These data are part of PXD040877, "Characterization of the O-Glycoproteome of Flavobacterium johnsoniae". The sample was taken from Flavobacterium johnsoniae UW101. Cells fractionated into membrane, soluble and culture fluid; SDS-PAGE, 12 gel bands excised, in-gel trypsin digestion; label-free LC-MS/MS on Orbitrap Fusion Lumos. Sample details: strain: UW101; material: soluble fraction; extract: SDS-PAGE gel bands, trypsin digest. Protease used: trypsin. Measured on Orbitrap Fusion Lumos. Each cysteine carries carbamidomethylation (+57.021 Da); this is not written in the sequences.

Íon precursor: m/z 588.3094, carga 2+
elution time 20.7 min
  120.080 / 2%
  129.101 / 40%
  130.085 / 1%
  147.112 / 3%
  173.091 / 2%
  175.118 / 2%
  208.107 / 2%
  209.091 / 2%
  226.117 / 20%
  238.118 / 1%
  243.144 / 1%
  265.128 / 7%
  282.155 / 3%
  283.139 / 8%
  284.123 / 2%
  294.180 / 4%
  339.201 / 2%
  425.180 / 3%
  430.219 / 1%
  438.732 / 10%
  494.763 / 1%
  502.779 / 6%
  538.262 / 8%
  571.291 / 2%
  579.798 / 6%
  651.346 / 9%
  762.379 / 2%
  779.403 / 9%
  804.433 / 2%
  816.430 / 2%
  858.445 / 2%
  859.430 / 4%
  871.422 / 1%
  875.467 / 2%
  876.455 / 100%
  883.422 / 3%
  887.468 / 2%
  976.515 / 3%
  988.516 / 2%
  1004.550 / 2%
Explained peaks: 175.118 (y_1 +R) | 425.180 (y_3 +M(+31.99)S) | 538.262 (y_4 +I) | 651.346 (y_5 +I) | 779.403 (y_6 +Q) | 876.455 (y_7 +P) | 438.732 (y_7(2+)) | 1004.550 (y_8 +K) | 502.779 (y_8(2+)) | 762.379 (y_6-NH3) | 858.445 (y_7-H2O) | 859.430 (y_7-NH3) | 430.219 (y_7-NH3(2+)) | 282.155 (b_3-H2O) | 283.139 (b_3-NH3) | 579.798 (precursor-NH3(2+)) | 226.117 (internal PQ) | 243.144 (internal NK) | 339.201 (internal PQI)
Ranking:
  GNKPQIIM(+31.99)SR - 0.90
Modified residues: dioxidation on M8
Elemental formula: C48H86N16O16S
Calculated mass: 1174.6128 Da
Backbone bonds with an ion: 7 of 9
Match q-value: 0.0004
Source protein: Transcription termination/antitermination protein NusA (nusA, A5FJF8)
Location: 193-202
Precursor neutral mass: 1174.604 Da
Order taken from the database: G1-N2, M8-S9